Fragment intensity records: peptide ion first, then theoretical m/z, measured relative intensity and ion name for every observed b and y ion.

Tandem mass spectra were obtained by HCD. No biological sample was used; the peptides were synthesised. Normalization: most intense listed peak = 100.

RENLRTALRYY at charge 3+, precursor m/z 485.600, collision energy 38
182.081 <54>(y1) 286.151 <23>(b2) 335.193 <40>(b5++) 345.145 <20>(y2)
385.717 <9>(b6++) 400.194 <100>(b3) 421.236 <50>(b7++) 471.761 <4>(y7++)
477.778 <54>(b8++) 501.246 <15>(y3) 513.278 <54>(b4) 528.303 <13>(y8++)
585.325 <32>(y9++) 614.330 <47>(y4) 649.846 <53>(y10++) 685.367 <67>(y5)
786.414 <98>(y6) 954.548 <4>(b8) 1169.643 <4>(y9)

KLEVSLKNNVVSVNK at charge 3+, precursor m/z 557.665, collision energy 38
147.113 <54>(y1) 242.186 <27>(b2) 261.156 <100>(y2) 360.224 <23>(y3)
371.229 <15>(b3) 447.256 <65>(y4) 470.297 <15>(b4) 501.291 <8>(y9++)
513.801 <8>(b9++) 546.325 <58>(y5) 557.329 <15>(b5) 557.833 <4>(y10++)
563.335 <4>(b10++) 601.349 <4>(y11++) 645.393 <12>(y6) 656.385 <12>(b12++)
670.413 <23>(b6) 759.436 <12>(y7) 873.479 <15>(y8) 1001.574 <8>(y9)

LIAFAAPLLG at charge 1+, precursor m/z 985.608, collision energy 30
189.123 <12>(y2) 227.175 <25>(b2) 298.213 <32>(b3) 302.207 <8>(y3)
399.260 <100>(y4) 445.281 <9>(b4) 470.297 <22>(y5) 516.318 <20>(b5)
541.334 <10>(y6) 587.355 <14>(b6) 684.408 <9>(b7) 797.492 <5>(b8)
910.576 <8>(b9)

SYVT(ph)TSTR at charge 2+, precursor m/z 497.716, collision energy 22
175.119 <5>(y1) 251.103 <100>(b2) 276.167 <6>(y2) 350.171 <27>(b3)
363.199 <33>(y3) 372.668 <55>(y6++) 454.200 <19>(y7++) 464.246 <25>(y4)
531.185 <2>(b4) 632.233 <2>(b5) 645.260 <49>(y5) 744.329 <99>(y6)

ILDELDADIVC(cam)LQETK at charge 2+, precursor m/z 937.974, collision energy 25
147.113 <7>(y1) 227.175 <39>(b2) 248.160 <20>(y2) 342.202 <36>(b3)
377.203 <26>(y3) 471.245 <84>(b4) 505.262 <33>(y4) 584.329 <30>(b5)
618.346 <24>(y5) 699.356 <28>(b6) 702.856 <3>(y12++) 767.377 <2>(y13++)
770.393 <18>(b7) 778.376 <92>(y6) 824.890 <4>(y14++) 877.445 <88>(y7)
881.432 <5>(y15++) 885.420 <39>(b8) 990.529 <38>(y8) 998.504 <21>(b9)
1097.573 <12>(b10) 1105.556 <62>(y9) 1176.593 <49>(y10) 1257.603 <4>(b11)
1291.620 <100>(y11) 1370.687 <3>(b12) 1404.704 <31>(y12) 1498.746 <3>(b13)
1533.746 <10>(y13) 1627.788 <2>(b14) 1648.773 <32>(y14) 1761.858 <2>(y15)

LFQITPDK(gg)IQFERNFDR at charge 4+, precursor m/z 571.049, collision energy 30
175.119 <15>(y1) 261.160 <19>(b2) 276.132 <28>(y4++) 354.183 <3>(y5++)
389.218 <19>(b3) 418.704 <2>(y6++) 489.588 <3>(y10+++) 492.238 <9>(y7++)
502.302 <3>(b4) 527.930 <1>(y11+++) 551.257 <2>(y4) 556.268 <33>(y8++)
560.281 <100>(y12+++) 593.964 <31>(y13+++) 603.350 <3>(b5) 612.810 <25>(y9++)
631.659 <4>(y14+++) 674.345 <2>(y15+++) 723.368 <4>(y16+++) 733.879 <18>(y10++)
791.392 <13>(y11++) 839.918 <85>(y12++) 890.442 <45>(y13++) 946.984 <20>(y14++)

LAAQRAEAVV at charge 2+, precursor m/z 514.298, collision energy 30
118.086 <23>(y1) 185.128 <23>(b2) 217.155 <14>(y2) 256.166 <2>(b3)
288.192 <1>(y3) 370.706 <14>(b7++) 406.225 <38>(b8++) 455.759 <4>(b9++)
540.325 <3>(b5) 611.362 <2>(b6) 644.373 <5>(y6) 740.405 <22>(b7)
772.431 <6>(y7) 811.442 <100>(b8) 843.468 <32>(y8) 910.510 <37>(b9)
914.505 <12>(y9)

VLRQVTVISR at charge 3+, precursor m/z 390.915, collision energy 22
175.119 <7>(y1) 188.121 <7>(y3++) 213.160 <7>(b2) 237.655 <7>(y4++)
249.163 <7>(b4++) 262.151 <25>(y2) 288.179 <3>(y5++) 298.698 <8>(b5++)
337.713 <2>(y6++) 349.221 <34>(b6++) 369.261 <4>(b3) 375.235 <100>(y3)
398.756 <4>(b7++) 474.303 <91>(y4) 479.793 <44>(y8++) 497.319 <20>(b4)
536.335 <52>(y9++) 575.351 <49>(y5) 596.388 <27>(b5) 697.436 <29>(b6)
796.504 <11>(b7)

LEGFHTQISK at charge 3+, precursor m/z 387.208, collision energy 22
147.113 <6>(y1) 234.145 <9>(y2) 243.134 <19>(b2) 292.645 <2>(b5++)
347.229 <3>(y3) 357.201 <20>(y6++) 430.735 <5>(y7++) 459.246 <100>(y8++)
475.287 <3>(y4) 523.767 <72>(y9++) 576.335 <13>(y5) 713.394 <6>(y6)
813.389 <3>(b7)